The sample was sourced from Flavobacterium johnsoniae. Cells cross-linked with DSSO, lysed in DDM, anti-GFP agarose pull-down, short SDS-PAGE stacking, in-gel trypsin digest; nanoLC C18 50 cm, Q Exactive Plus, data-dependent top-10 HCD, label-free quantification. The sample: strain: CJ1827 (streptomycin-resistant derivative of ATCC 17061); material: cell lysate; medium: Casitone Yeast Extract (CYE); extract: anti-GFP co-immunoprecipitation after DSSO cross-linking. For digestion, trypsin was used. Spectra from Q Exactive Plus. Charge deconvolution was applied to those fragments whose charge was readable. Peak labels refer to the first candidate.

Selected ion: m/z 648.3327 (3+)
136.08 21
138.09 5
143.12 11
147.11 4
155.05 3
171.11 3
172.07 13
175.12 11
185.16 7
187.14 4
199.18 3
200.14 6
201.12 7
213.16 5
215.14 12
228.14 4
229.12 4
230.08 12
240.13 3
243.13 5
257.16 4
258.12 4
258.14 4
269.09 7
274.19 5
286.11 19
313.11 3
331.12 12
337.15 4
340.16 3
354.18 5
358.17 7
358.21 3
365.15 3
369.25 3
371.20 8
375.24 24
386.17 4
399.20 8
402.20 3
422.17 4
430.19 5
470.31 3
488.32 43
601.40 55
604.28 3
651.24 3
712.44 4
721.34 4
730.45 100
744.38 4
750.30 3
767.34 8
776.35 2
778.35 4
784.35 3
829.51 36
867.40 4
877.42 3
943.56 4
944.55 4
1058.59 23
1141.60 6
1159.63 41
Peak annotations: 175.12: y1 +R; 274.19: y2 +V; 375.24: y3 +T; 488.32: y4 +L; 601.40: y5 +I; 730.45: y6 +E; 829.51: y7 +V; 944.55: y8 +N[+0.9840]; 1058.59: y9 +N; 1159.63: y10 +T; 744.38: y14²⁺; 172.07: b2 +GN; 286.11: b3 +N; 399.20: b4 +L; 784.35: b9; 257.16: y2-NH3; 358.21: y3-NH3; 470.31: y4-H2O; 712.44: y6-H2O; 155.05: b2-NH3; 269.09: b3-NH3; 767.34: b9-NH3; 258.12: a3; 371.20: a4; 143.12: internal LG-CO; 171.11: internal LG; 187.14: internal LT-CO; 200.14: internal NL-CO; 201.12: internal VT; 215.14: internal LT; 228.14: internal NL; 229.12: internal VE; 230.08: internal NN[+0.9840]; 240.13: internal GVT-H2O; 243.13: internal EI; 258.14: internal GVT; 313.11: internal TNN[+0.9840]-H2O; 331.12: internal TNN[+0.9840]; 430.19: internal VTNN[+0.9840]
Suggested sequence: GNNLGGDGVTNN[+0.9840]VEILTVR
Confidence: favoured, 65%
Also possible: GNNLGGDGVTN[+0.9840]NVEILTVR (outside chance, 35%)
Localization is not certain.
Source protein: Subtilase family protein (SAMN05444388_101751, A0A1M5H8U8) | Protein positions: 303-321 | Protein's organism: Flavobacterium johnsoniae | Measured neutral mass: 1941.976 Da